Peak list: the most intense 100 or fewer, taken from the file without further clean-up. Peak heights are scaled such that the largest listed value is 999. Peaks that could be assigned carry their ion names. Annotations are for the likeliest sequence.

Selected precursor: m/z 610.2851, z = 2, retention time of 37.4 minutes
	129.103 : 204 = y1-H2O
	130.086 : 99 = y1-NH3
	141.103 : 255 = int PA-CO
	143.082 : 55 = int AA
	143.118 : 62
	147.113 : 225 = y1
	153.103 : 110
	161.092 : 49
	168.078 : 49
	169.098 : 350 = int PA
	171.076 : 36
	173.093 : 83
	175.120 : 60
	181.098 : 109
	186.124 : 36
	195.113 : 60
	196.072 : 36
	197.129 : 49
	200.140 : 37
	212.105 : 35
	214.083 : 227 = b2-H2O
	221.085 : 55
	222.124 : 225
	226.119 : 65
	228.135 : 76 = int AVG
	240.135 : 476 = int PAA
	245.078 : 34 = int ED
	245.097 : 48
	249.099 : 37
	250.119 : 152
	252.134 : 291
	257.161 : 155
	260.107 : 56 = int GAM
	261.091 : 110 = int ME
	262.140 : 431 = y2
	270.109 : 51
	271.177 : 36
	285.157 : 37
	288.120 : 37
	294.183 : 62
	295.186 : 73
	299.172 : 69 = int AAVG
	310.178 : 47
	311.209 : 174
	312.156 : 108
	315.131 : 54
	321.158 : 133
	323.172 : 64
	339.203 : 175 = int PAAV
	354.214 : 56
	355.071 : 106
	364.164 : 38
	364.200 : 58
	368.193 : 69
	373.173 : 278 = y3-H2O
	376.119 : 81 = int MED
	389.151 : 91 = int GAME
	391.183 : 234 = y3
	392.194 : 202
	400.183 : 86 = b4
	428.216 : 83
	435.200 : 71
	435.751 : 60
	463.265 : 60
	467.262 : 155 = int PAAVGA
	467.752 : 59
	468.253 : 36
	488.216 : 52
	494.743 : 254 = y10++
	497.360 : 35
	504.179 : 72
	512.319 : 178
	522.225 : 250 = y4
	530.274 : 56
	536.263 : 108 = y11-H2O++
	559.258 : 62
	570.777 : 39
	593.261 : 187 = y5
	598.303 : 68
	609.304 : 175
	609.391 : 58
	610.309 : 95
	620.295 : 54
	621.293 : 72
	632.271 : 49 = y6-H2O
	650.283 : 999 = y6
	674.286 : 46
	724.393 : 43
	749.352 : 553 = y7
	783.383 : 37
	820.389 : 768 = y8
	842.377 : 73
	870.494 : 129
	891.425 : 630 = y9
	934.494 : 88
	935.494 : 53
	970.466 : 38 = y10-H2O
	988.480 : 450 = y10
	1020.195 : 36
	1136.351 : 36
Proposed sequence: [+43.0058]-STPAAVGAMEDK (confidence 99%)
Precursor mass error: +0.5 ppm; Organism: Homo sapiens; Precursor neutral mass: 1218.556 Da

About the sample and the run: Sample organism: Homo sapiens. Conditions of this sample: clinical group: histologically normal; time: adult; material: CD4+ T cells; extract: basic reversed-phase peptide fractionation; method: basic reversed-phase fractionation, LTQ Orbitrap Elite; fraction: 09. The digestion used trypsin. Precursors were fragmented using HCD.